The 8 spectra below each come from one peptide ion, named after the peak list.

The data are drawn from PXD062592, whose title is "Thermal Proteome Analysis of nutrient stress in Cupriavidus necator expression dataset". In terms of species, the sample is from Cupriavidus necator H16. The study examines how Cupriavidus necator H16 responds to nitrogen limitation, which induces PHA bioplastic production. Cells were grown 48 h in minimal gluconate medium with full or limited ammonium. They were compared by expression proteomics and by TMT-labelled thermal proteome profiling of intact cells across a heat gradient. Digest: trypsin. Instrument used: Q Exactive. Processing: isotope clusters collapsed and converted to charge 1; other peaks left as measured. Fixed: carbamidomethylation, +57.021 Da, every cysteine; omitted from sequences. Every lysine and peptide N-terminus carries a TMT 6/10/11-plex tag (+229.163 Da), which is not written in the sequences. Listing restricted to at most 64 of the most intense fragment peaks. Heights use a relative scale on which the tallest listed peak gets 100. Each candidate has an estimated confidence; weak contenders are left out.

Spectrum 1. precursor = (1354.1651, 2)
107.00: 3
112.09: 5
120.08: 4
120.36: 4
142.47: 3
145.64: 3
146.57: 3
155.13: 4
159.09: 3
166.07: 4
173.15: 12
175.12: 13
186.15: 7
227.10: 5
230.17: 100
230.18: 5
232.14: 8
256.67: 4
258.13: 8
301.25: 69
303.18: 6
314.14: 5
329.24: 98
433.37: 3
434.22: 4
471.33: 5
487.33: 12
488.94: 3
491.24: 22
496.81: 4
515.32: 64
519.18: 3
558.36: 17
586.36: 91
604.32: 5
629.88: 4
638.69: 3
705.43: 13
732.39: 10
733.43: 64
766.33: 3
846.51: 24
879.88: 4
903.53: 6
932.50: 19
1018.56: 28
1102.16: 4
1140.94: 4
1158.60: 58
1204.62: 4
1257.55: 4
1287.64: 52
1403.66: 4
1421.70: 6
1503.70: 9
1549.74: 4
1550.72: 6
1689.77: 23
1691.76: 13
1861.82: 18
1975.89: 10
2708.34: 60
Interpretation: VWAFLGDGETDEPESLGAIGMAGR (0.99)
Theoretical neutral mass: 2706.3162 Da
Explained intensity: 81%
Fragment ions:
107.00: 3 = unassigned
112.09: 5 = immonium R-NH3
120.08: 4 = immonium F
120.36: 4 = unassigned
142.47: 3 = unassigned
145.64: 3 = unassigned
146.57: 3 = unassigned
155.13: 4 = unassigned
159.09: 3 = immonium W
166.07: 4 = unassigned
173.15: 12 = unassigned
175.12: 13 = y1
186.15: 7 = unassigned
227.10: 5 = int. EP
230.17: 100 = cleaved tag
230.18: 5 = unassigned
232.14: 8 = y2
256.67: 4 = unassigned
258.13: 8 = int. WA
301.25: 69 = a1
303.18: 6 = y3
314.14: 5 = int. PES
329.24: 98 = b1
433.37: 3 = unassigned
434.22: 4 = y4
471.33: 5 = unassigned
487.33: 12 = a2
488.94: 3 = unassigned
491.24: 22 = y5
496.81: 4 = unassigned
515.32: 64 = b2
519.18: 3 = unassigned
558.36: 17 = a3
586.36: 91 = b3
604.32: 5 = y6
629.88: 4 = unassigned
638.69: 3 = unassigned
705.43: 13 = a4
732.39: 10 = y8
733.43: 64 = b4
766.33: 3 = unassigned
846.51: 24 = b5
879.88: 4 = unassigned
903.53: 6 = b6
932.50: 19 = y10
1018.56: 28 = b7
1102.16: 4 = unassigned
1140.94: 4 = unassigned
1158.60: 58 = y12
1204.62: 4 = b9
1257.55: 4 = unassigned
1287.64: 52 = y13
1403.66: 4 = unassigned
1421.70: 6 = unassigned
1503.70: 9 = unassigned
1549.74: 4 = b12
1550.72: 6 = unassigned
1689.77: 23 = y17
1691.76: 13 = unassigned
1861.82: 18 = y19
1975.89: 10 = unassigned
2708.34: 60 = unassigned

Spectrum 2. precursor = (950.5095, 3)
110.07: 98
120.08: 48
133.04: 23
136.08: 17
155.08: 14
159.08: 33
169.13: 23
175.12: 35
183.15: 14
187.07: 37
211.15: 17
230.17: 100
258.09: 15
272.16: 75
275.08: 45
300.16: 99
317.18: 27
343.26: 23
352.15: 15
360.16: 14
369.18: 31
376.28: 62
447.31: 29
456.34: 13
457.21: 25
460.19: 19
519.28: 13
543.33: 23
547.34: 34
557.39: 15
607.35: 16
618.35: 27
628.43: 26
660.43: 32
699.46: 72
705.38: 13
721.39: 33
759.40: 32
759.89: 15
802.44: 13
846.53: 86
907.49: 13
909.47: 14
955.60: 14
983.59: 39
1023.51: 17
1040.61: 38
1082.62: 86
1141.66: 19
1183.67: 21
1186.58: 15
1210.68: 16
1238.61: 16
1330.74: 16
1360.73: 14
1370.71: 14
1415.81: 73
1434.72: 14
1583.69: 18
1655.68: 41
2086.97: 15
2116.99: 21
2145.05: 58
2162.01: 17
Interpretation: GTMVSFGNASGPVPPFDLSVLGNK (0.90)
Theoretical neutral mass: 2848.5199 Da
Explained intensity: 29%
Fragment ions:
110.07: 98 = unassigned
120.08: 48 = immonium F
133.04: 23 = unassigned
136.08: 17 = unassigned
155.08: 14 = unassigned
159.08: 33 = unassigned
169.13: 23 = unassigned
175.12: 35 = unassigned
183.15: 14 = unassigned
187.07: 37 = unassigned
211.15: 17 = unassigned
230.17: 100 = cleaved tag
258.09: 15 = unassigned
272.16: 75 = unassigned
275.08: 45 = unassigned
300.16: 99 = unassigned
317.18: 27 = unassigned
343.26: 23 = unassigned
352.15: 15 = unassigned
360.16: 14 = int. PFD
369.18: 31 = unassigned
376.28: 62 = y1
447.31: 29 = unassigned
456.34: 13 = unassigned
457.21: 25 = int. PPFD
460.19: 19 = unassigned
519.28: 13 = b3
543.33: 23 = unassigned
547.34: 34 = y3
557.39: 15 = unassigned
607.35: 16 = unassigned
618.35: 27 = b4
628.43: 26 = unassigned
660.43: 32 = y4
699.46: 72 = unassigned
705.38: 13 = b5
721.39: 33 = unassigned
759.40: 32 = unassigned
759.89: 15 = unassigned
802.44: 13 = unassigned
846.53: 86 = y6
907.49: 13 = unassigned
909.47: 14 = b7
955.60: 14 = unassigned
983.59: 39 = unassigned
1023.51: 17 = b8
1040.61: 38 = unassigned
1082.62: 86 = unassigned
1141.66: 19 = unassigned
1183.67: 21 = unassigned
1186.58: 15 = unassigned
1210.68: 16 = unassigned
1238.61: 16 = b11
1330.74: 16 = unassigned
1360.73: 14 = unassigned
1370.71: 14 = unassigned
1415.81: 73 = y11
1434.72: 14 = b13
1583.69: 18 = unassigned
1655.68: 41 = unassigned
2086.97: 15 = unassigned
2116.99: 21 = unassigned
2145.05: 58 = unassigned
2162.01: 17 = unassigned

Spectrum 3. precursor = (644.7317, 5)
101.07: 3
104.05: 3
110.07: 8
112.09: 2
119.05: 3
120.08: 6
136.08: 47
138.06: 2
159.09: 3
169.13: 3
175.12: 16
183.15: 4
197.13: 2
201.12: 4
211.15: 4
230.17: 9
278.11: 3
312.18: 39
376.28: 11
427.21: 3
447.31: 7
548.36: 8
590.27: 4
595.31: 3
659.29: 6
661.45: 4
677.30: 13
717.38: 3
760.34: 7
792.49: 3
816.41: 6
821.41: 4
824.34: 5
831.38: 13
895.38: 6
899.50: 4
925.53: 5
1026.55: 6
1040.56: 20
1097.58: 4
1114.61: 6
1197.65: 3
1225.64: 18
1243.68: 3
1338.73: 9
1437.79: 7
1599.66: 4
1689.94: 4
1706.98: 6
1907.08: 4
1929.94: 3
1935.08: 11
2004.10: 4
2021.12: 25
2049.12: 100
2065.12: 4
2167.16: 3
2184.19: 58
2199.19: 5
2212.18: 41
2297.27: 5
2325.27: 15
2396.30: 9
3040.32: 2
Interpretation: DRPVVEDGQIVIRPMNYLAM[Oxidation]SYDHR (0.99)
Theoretical neutral mass: 3218.6168 Da
Explained intensity: 82%
Fragment ions:
101.07: 3 = immonium Q
104.05: 3 = immonium M
110.07: 8 = immonium H
112.09: 2 = immonium R-NH3
119.05: 3 = unassigned
120.08: 6 = unassigned
136.08: 47 = immonium Y
138.06: 2 = unassigned
159.09: 3 = unassigned
169.13: 3 = int. PV-CO
175.12: 16 = y1
183.15: 4 = unassigned
197.13: 2 = int. PV
201.12: 4 = unassigned
211.15: 4 = unassigned
230.17: 9 = cleaved tag
278.11: 3 = int. NY
312.18: 39 = y2
376.28: 11 = unassigned
427.21: 3 = y3
447.31: 7 = unassigned
548.36: 8 = unassigned
590.27: 4 = y4
595.31: 3 = unassigned
659.29: 6 = y5-H2O
661.45: 4 = unassigned
677.30: 13 = y5
717.38: 3 = unassigned
760.34: 7 = y6-CH4SO
792.49: 3 = unassigned
816.41: 6 = unassigned
821.41: 4 = unassigned
824.34: 5 = y6
831.38: 13 = y7-CH4SO
895.38: 6 = y7
899.50: 4 = unassigned
925.53: 5 = b6
1026.55: 6 = unassigned
1040.56: 20 = b7
1097.58: 4 = b8
1114.61: 6 = unassigned
1197.65: 3 = a9
1225.64: 18 = b9
1243.68: 3 = unassigned
1338.73: 9 = b10
1437.79: 7 = b11
1599.66: 4 = unassigned
1689.94: 4 = b13-NH3
1706.98: 6 = b13
1907.08: 4 = a15
1929.94: 3 = unassigned
1935.08: 11 = b15
2004.10: 4 = unassigned
2021.12: 25 = a16
2049.12: 100 = b16
2065.12: 4 = unassigned
2167.16: 3 = unassigned
2184.19: 58 = a17
2199.19: 5 = unassigned
2212.18: 41 = b17
2297.27: 5 = a18
2325.27: 15 = b18
2396.30: 9 = b19
3040.32: 2 = unassigned

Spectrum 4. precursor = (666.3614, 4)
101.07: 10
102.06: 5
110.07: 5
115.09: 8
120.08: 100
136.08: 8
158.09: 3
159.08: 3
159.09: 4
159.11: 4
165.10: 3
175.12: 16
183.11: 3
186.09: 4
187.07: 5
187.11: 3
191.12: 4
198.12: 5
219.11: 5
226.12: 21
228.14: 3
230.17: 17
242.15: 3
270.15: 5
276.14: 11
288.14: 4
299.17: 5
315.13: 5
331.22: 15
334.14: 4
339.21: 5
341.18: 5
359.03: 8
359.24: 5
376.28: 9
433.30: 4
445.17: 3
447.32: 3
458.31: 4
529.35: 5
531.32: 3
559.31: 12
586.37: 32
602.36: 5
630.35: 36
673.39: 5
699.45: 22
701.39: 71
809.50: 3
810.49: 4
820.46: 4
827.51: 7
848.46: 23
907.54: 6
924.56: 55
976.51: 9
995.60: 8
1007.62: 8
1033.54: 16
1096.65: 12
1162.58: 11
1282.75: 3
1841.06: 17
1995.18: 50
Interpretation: TPMAAFQGEFASVTAPQLGAVAIR (0.99)
Theoretical neutral mass: 2661.4151 Da
Explained intensity: 81%
Fragment ions:
101.07: 10 = immonium Q
102.06: 5 = immonium E
110.07: 5 = unassigned
115.09: 8 = unassigned
120.08: 100 = immonium F
136.08: 8 = unassigned
158.09: 3 = y1-NH3
159.08: 3 = int. AS
159.09: 4 = unassigned
159.11: 4 = int. SV-CO
165.10: 3 = unassigned
175.12: 16 = y1
183.11: 3 = unassigned
186.09: 4 = int. QG
187.07: 5 = int. GE
187.11: 3 = int. SV
191.12: 4 = int. AF-CO
198.12: 5 = int. PQ-CO
219.11: 5 = int. AF
226.12: 21 = int. PQ
228.14: 3 = int. GAV
230.17: 17 = cleaved tag
242.15: 3 = int. QL
270.15: 5 = int. TAP
276.14: 11 = int. FQ
288.14: 4 = unassigned
299.17: 5 = int. QLG
315.13: 5 = int. QGE
331.22: 15 = b1
334.14: 4 = int. GEF
339.21: 5 = int. PQL
341.18: 5 = unassigned
359.03: 8 = unassigned
359.24: 5 = y3
376.28: 9 = unassigned
433.30: 4 = unassigned
445.17: 3 = unassigned
447.32: 3 = unassigned
458.31: 4 = y4
529.35: 5 = y5
531.32: 3 = a3
559.31: 12 = b3
586.37: 32 = y6
602.36: 5 = a4
630.35: 36 = b4
673.39: 5 = a5
699.45: 22 = y7
701.39: 71 = b5
809.50: 3 = unassigned
810.49: 4 = y8-NH3
820.46: 4 = a6
827.51: 7 = y8
848.46: 23 = b6
907.54: 6 = y9-NH3
924.56: 55 = y9
976.51: 9 = b7
995.60: 8 = y10
1007.62: 8 = unassigned
1033.54: 16 = b8
1096.65: 12 = y11
1162.58: 11 = b9
1282.75: 3 = y13
1841.06: 17 = unassigned
1995.18: 50 = unassigned

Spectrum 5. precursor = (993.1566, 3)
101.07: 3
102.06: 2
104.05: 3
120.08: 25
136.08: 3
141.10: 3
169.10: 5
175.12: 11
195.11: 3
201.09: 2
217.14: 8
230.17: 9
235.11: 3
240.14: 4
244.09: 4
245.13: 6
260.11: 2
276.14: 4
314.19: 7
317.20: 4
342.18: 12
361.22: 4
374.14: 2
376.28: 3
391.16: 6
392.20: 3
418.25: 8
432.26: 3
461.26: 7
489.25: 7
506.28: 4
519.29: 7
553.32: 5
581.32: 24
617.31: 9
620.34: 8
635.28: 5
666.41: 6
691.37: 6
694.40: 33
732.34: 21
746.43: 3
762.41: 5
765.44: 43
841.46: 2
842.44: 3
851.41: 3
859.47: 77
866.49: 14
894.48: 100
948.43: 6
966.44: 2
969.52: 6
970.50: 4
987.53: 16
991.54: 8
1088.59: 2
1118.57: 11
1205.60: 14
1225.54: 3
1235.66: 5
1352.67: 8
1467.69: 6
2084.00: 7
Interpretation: STYIAEPPFFQDFSMQPAATSASVR (0.99)
Theoretical neutral mass: 2976.4530 Da
Explained intensity: 93%
Fragment ions:
101.07: 3 = immonium Q
102.06: 2 = immonium E
104.05: 3 = immonium M
120.08: 25 = immonium F
136.08: 3 = immonium Y
141.10: 3 = int. PA-CO
169.10: 5 = int. PA
175.12: 11 = y1
195.11: 3 = int. PP
201.09: 2 = int. AE
217.14: 8 = int. PF-CO
230.17: 9 = cleaved tag
235.11: 3 = int. FS
240.14: 4 = int. PAA
244.09: 4 = int. QD
245.13: 6 = int. PF
260.11: 2 = int. MQ
276.14: 4 = int. FQ
314.19: 7 = unassigned
317.20: 4 = b1
342.18: 12 = int. PPF
361.22: 4 = y3
374.14: 2 = unassigned
376.28: 3 = unassigned
391.16: 6 = int. FQD
392.20: 3 = int. PFF
418.25: 8 = b2
432.26: 3 = y4
461.26: 7 = unassigned
489.25: 7 = int. PPFF
506.28: 4 = unassigned
519.29: 7 = y5
553.32: 5 = a3
581.32: 24 = b3
617.31: 9 = int. PPFFQ
620.34: 8 = y6
635.28: 5 = int. PFFQD
666.41: 6 = a4
691.37: 6 = unassigned
694.40: 33 = b4
732.34: 21 = int. PPFFQD
746.43: 3 = unassigned
762.41: 5 = y8
765.44: 43 = b5
841.46: 2 = y9-H2O
842.44: 3 = y9-NH3
851.41: 3 = unassigned
859.47: 77 = y9
866.49: 14 = a6
894.48: 100 = b6
948.43: 6 = unassigned
966.44: 2 = unassigned
969.52: 6 = y10-H2O
970.50: 4 = y10-NH3
987.53: 16 = y10
991.54: 8 = b7
1088.59: 2 = b8
1118.57: 11 = y11
1205.60: 14 = y12
1225.54: 3 = unassigned
1235.66: 5 = b9
1352.67: 8 = y13
1467.69: 6 = y14
2084.00: 7 = y19

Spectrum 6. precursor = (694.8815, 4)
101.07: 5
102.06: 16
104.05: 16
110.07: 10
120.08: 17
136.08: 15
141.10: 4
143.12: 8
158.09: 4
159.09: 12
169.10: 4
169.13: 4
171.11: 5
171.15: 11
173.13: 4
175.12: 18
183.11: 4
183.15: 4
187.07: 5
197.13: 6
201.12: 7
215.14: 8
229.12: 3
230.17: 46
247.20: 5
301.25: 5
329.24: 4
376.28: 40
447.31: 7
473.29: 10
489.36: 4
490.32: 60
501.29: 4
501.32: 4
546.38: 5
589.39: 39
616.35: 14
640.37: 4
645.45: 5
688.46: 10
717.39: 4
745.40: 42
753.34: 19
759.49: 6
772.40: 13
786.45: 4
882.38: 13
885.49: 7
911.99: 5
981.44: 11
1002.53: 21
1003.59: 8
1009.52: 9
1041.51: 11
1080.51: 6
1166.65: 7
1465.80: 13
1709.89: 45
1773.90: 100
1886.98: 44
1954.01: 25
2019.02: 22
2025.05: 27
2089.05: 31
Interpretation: VEGQELLVM[Oxidation]REEDIMAVVNK (0.95)
Theoretical neutral mass: 2775.4916 Da
Explained intensity: 62%
Fragment ions:
101.07: 5 = immonium Q
102.06: 16 = immonium E
104.05: 16 = immonium M
110.07: 10 = unassigned
120.08: 17 = unassigned
136.08: 15 = unassigned
141.10: 4 = unassigned
143.12: 8 = int. AV-CO
158.09: 4 = unassigned
159.09: 12 = unassigned
169.10: 4 = unassigned
169.13: 4 = unassigned
171.11: 5 = int. AV
171.15: 11 = unassigned
173.13: 4 = unassigned
175.12: 18 = unassigned
183.11: 4 = unassigned
183.15: 4 = unassigned
187.07: 5 = int. EG
197.13: 6 = unassigned
201.12: 7 = int. DI-CO
215.14: 8 = unassigned
229.12: 3 = int. DI
230.17: 46 = cleaved tag
247.20: 5 = unassigned
301.25: 5 = a1
329.24: 4 = b1
376.28: 40 = y1
447.31: 7 = unassigned
473.29: 10 = y2-NH3
489.36: 4 = unassigned
490.32: 60 = y2
501.29: 4 = unassigned
501.32: 4 = unassigned
546.38: 5 = unassigned
589.39: 39 = y3
616.35: 14 = unassigned
640.37: 4 = unassigned
645.45: 5 = unassigned
688.46: 10 = y4
717.39: 4 = unassigned
745.40: 42 = unassigned
753.34: 19 = unassigned
759.49: 6 = y5
772.40: 13 = b5
786.45: 4 = unassigned
882.38: 13 = unassigned
885.49: 7 = b6
911.99: 5 = unassigned
981.44: 11 = unassigned
1002.53: 21 = unassigned
1003.59: 8 = unassigned
1009.52: 9 = b15++
1041.51: 11 = unassigned
1080.51: 6 = unassigned
1166.65: 7 = unassigned
1465.80: 13 = unassigned
1709.89: 45 = b13-CH4SO
1773.90: 100 = b13
1886.98: 44 = b14
1954.01: 25 = b15-CH4SO
2019.02: 22 = unassigned
2025.05: 27 = b16-CH4SO
2089.05: 31 = b16

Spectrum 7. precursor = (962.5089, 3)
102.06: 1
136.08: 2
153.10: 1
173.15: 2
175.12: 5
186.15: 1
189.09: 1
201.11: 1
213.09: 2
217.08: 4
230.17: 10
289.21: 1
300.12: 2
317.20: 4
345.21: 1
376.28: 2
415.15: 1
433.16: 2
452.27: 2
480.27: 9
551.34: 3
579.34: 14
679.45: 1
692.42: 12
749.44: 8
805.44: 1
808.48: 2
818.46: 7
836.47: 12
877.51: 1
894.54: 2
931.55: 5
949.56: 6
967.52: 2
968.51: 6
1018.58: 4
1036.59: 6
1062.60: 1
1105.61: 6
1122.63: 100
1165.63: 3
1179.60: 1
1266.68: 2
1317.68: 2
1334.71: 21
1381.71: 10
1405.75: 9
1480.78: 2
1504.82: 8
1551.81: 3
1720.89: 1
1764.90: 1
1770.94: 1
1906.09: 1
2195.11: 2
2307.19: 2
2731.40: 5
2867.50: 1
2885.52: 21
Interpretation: SYVLGSLSETDVAPDPMSQFKR (0.99)
Theoretical neutral mass: 2884.5046 Da
Explained intensity: 90%
Fragment ions:
102.06: 1 = immonium E
136.08: 2 = immonium Y
153.10: 1 = unassigned
173.15: 2 = unassigned
175.12: 5 = y1
186.15: 1 = unassigned
189.09: 1 = int. SE-CO
201.11: 1 = unassigned
213.09: 2 = int. PD
217.08: 4 = int. SE
230.17: 10 = cleaved tag
289.21: 1 = a1
300.12: 2 = unassigned
317.20: 4 = b1
345.21: 1 = unassigned
376.28: 2 = unassigned
415.15: 1 = unassigned
433.16: 2 = int. SETD
452.27: 2 = a2
480.27: 9 = b2
551.34: 3 = a3
579.34: 14 = b3
679.45: 1 = y3
692.42: 12 = b4
749.44: 8 = b5
805.44: 1 = unassigned
808.48: 2 = a6
818.46: 7 = b6-H2O
836.47: 12 = b6
877.51: 1 = y5-NH3
894.54: 2 = y5
931.55: 5 = b7-H2O
949.56: 6 = b7
967.52: 2 = unassigned
968.51: 6 = unassigned
1018.58: 4 = b8-H2O
1036.59: 6 = b8
1062.60: 1 = unassigned
1105.61: 6 = y7-NH3
1122.63: 100 = y7
1165.63: 3 = b9
1179.60: 1 = unassigned
1266.68: 2 = b10
1317.68: 2 = y9-NH3
1334.71: 21 = y9
1381.71: 10 = b11
1405.75: 9 = y10
1480.78: 2 = b12
1504.82: 8 = y11
1551.81: 3 = b13
1720.89: 1 = y13
1764.90: 1 = unassigned
1770.94: 1 = unassigned
1906.09: 1 = unassigned
2195.11: 2 = unassigned
2307.19: 2 = y19
2731.40: 5 = unassigned
2867.50: 1 = unassigned
2885.52: 21 = precursor

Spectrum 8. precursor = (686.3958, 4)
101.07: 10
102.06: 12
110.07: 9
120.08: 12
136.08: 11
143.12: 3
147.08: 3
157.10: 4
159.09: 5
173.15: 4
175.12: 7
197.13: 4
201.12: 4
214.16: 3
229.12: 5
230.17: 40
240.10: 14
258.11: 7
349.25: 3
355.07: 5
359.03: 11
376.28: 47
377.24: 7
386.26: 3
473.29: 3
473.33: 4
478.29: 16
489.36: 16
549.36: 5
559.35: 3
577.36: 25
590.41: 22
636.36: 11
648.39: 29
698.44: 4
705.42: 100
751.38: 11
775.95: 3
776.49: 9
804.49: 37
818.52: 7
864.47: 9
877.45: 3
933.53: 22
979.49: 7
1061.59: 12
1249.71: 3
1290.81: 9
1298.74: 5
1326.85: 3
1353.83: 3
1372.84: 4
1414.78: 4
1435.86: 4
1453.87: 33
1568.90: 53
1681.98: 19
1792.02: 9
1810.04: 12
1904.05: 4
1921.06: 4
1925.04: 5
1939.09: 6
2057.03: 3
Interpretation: FTVAGVEQIDYKDLDTLK (0.99)
Theoretical neutral mass: 2741.5460 Da
Explained intensity: 84%
Fragment ions:
101.07: 10 = immonium Q
102.06: 12 = immonium E
110.07: 9 = unassigned
120.08: 12 = immonium F
136.08: 11 = immonium Y
143.12: 3 = unassigned
147.08: 3 = unassigned
157.10: 4 = int. GV
159.09: 5 = unassigned
173.15: 4 = unassigned
175.12: 7 = unassigned
197.13: 4 = unassigned
201.12: 4 = int. TV
214.16: 3 = unassigned
229.12: 5 = int. VE
230.17: 40 = cleaved tag
240.10: 14 = int. EQ-H2O
258.11: 7 = int. EQ
349.25: 3 = a1
355.07: 5 = unassigned
359.03: 11 = unassigned
376.28: 47 = y1
377.24: 7 = b1
386.26: 3 = unassigned
473.29: 3 = int. KD
473.33: 4 = unassigned
478.29: 16 = b2
489.36: 16 = y2
549.36: 5 = a3
559.35: 3 = b3-H2O
577.36: 25 = b3
590.41: 22 = y3
636.36: 11 = int. DYK
648.39: 29 = b4
698.44: 4 = unassigned
705.42: 100 = b5
751.38: 11 = int. DYKD
775.95: 3 = y9-H2O++
776.49: 9 = a6
804.49: 37 = b6
818.52: 7 = y5
864.47: 9 = unassigned
877.45: 3 = unassigned
933.53: 22 = b7
979.49: 7 = unassigned
1061.59: 12 = b8
1249.71: 3 = unassigned
1290.81: 9 = y7
1298.74: 5 = unassigned
1326.85: 3 = unassigned
1353.83: 3 = unassigned
1372.84: 4 = unassigned
1414.78: 4 = unassigned
1435.86: 4 = y8-H2O
1453.87: 33 = y8
1568.90: 53 = y9
1681.98: 19 = y10
1792.02: 9 = b12-H2O
1810.04: 12 = unassigned
1904.05: 4 = unassigned
1921.06: 4 = y12-H2O
1925.04: 5 = b13
1939.09: 6 = y12
2057.03: 3 = unassigned